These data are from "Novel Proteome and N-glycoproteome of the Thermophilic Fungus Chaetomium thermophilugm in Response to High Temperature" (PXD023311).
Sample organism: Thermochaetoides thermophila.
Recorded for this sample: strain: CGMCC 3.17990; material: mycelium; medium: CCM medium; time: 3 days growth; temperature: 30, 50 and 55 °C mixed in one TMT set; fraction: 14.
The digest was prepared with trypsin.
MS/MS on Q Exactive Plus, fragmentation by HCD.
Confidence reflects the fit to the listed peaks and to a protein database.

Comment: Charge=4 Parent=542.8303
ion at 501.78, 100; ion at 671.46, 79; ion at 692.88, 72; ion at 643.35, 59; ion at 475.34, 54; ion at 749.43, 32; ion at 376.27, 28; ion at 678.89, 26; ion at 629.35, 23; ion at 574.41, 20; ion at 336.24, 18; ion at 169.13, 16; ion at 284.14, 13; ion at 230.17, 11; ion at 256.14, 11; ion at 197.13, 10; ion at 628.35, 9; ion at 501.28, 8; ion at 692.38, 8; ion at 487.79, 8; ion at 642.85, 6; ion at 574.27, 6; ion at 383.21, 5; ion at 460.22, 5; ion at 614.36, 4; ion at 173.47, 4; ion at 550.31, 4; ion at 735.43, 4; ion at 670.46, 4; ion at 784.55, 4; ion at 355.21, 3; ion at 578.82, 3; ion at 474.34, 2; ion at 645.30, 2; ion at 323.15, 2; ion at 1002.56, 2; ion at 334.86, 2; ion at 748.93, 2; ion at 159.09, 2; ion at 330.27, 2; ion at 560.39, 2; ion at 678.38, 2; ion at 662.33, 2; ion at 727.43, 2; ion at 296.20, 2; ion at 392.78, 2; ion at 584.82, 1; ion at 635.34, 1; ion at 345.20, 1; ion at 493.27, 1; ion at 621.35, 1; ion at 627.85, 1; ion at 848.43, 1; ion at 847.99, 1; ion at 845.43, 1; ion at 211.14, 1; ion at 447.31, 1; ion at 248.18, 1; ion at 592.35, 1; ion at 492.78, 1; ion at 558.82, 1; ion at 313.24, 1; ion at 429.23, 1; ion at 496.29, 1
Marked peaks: 159.09 (W immonium), 169.13 (internal PV-CO), 197.13 (internal PV), 211.14 (internal LP), 230.17 (whole tag), 256.14 (internal PW-CO), 284.14 (internal PW), 296.20 (internal PVV), 336.24 (y4^2+), 345.20 (b1), 376.27 (y1), 383.21 (internal PWV), 392.78 (y5^2+), 460.22 (b2), 475.34 (y2), 492.78 (b5-H2O^2+), 493.27 (b5-NH3^2+), 496.29 (internal PWVL), 501.78 (b5^2+), 550.31 (b6^2+), 574.27 (b3), 574.41 (y3), 643.35 (b7^2+), 645.30 (b4), 671.46 (y4), 692.88 (b8^2+), 749.43 (b9^2+), 784.55 (y5), 1002.56 (b5)
Sequences that fit:
1. [+229.1629]-DDNAK[+229.1629]PWVLPVVK[+229.1629] (99%)
Modified residues: a TMT 6/10/11-plex tag on the N-terminus, a TMT 6/10/11-plex tag on K5 and a TMT 6/10/11-plex tag on K13
Elemental formula: C93[13C]12H169N20[15N]3O25
Calculated monoisotopic mass: 2167.2974 Da
Precursor error: -2.4 ppm
Bonds covered: 12 of 12
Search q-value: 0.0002
Source protein: Aspartate aminotransferase (CTHT_0031520, G0S4M3)
Residues: 79-91
Taxon: Chaetomium thermophilum
Observed mass: 2167.292 Da
Stretches of unproven order: none